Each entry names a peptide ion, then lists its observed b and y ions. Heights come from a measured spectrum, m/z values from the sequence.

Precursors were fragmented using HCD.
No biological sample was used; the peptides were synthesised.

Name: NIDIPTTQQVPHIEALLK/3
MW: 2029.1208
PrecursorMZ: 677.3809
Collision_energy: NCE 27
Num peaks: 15
147.1128 68 y1
187.1441 39 y3^2+
228.1343 284 b2
260.1969 39 y2
343.1612 482 b3
456.2453 59 b4
460.7818 26 y8^2+
688.8984 44 y12^2+
739.4223 52 y13^2+
787.9487 999 y14^2+
844.4907 75 y15^2+
902.0042 165 y16^2+
920.5564 240 y8
1019.6248 58 y9
1147.6833 43 y10

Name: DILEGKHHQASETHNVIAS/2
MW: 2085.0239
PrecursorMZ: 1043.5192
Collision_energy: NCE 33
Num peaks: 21
229.1183 155 b2
342.2024 85 b3
471.2449 43 b4
528.2664 22 b5
640.3413 22 y6
656.3614 18 b6
723.8522 55 b13^2+
792.3817 248 b14^2+
793.4203 29 b7
808.4004 39 y15^2+
849.4031 999 b15^2+
898.9374 636 b16^2+
930.4792 77 b8
955.4794 260 b17^2+
990.9979 132 b18^2+
1028.5007 24 y10
1058.5377 45 b9
1129.5748 60 b10
1293.6182 41 y12
1345.6495 42 b12
1446.6971 23 b13

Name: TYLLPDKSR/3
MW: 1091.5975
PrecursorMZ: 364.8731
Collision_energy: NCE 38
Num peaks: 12
175.1190 276 y1
195.6266 7 y3^2+
262.1510 160 y2
265.1183 91 b2
301.6665 514 y5^2+
358.2085 33 y6^2+
378.2024 10 b3
390.2459 831 y3
505.2729 527 y4
602.3256 999 y5
715.4097 110 y6
828.4938 27 y7

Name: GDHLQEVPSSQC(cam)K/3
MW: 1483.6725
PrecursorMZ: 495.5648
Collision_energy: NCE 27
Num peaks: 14
147.1128 46 y1
307.1435 45 y2
310.1146 34 b3
340.6536 56 b6^2+
353.6631 832 y6^2+
390.1878 55 b7^2+
403.1973 33 y7^2+
423.1987 56 b4
522.2341 88 y4
551.2573 116 b5
609.2661 178 y5
680.2998 627 b6
706.3188 999 y6
779.3682 237 b7

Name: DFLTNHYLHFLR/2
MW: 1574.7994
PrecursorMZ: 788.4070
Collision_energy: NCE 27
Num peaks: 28
175.1190 519 y1
263.1026 915 b2
288.2030 199 y2
376.1867 399 b3
435.2714 517 y3
477.2344 183 b4
493.2720 270 y7^2+
550.2934 289 y8^2+
571.2749 73 b9^2+
572.3303 762 y4
591.2773 30 b5
600.8173 790 y9^2+
644.8091 42 b10^2+
657.3593 783 y10^2+
685.4144 592 y5
701.3511 108 b11^2+
728.3362 371 b6
730.8935 999 y11^2+
848.4777 873 y6
891.3995 301 b7
985.5366 625 y7
1004.4836 303 b8
1099.5796 523 y8
1141.5425 165 b9
1200.6272 589 y9
1288.6110 108 b10
1313.7113 67 y10
1401.6949 133 b11

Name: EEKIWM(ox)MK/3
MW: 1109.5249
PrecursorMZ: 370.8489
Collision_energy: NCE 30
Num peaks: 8
147.1128 672 y1
278.1533 636 y2
306.1376 47 y4^2+
425.1887 999 y3
426.7271 79 y6^2+
500.2715 52 b4
611.2680 494 y4
724.3521 130 y5

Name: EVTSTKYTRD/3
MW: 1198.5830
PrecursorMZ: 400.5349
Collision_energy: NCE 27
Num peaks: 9
134.0448 133 y1
341.6796 73 y5^2+
391.1936 196 y3
392.2034 278 y6^2+
435.7194 445 y7^2+
486.2433 999 y8^2+
554.2569 703 y4
682.3519 127 y5
783.3995 110 y6

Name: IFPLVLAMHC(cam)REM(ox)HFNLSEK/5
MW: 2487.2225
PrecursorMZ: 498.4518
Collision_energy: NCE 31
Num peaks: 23
147.1128 558 y1
261.1598 614 b2
276.1554 62 y2
358.2125 154 b3
363.1874 412 y3
369.1951 52 y6^2+
471.2966 69 b4
476.2715 207 y4
511.2422 49 y8^2+
535.2416 374 y12^3+
578.9218 261 y13^3+
590.3144 327 y5
602.6008 619 y14^3+
640.2955 999 y15^3+
653.8141 64 y10^2+
673.3184 857 y16^3+
711.0131 410 y17^3+
733.8294 411 y11^2+
737.3828 217 y6
802.3588 466 y12^2+
867.8791 272 y13^2+
903.3976 528 y14^2+
959.9397 357 y15^2+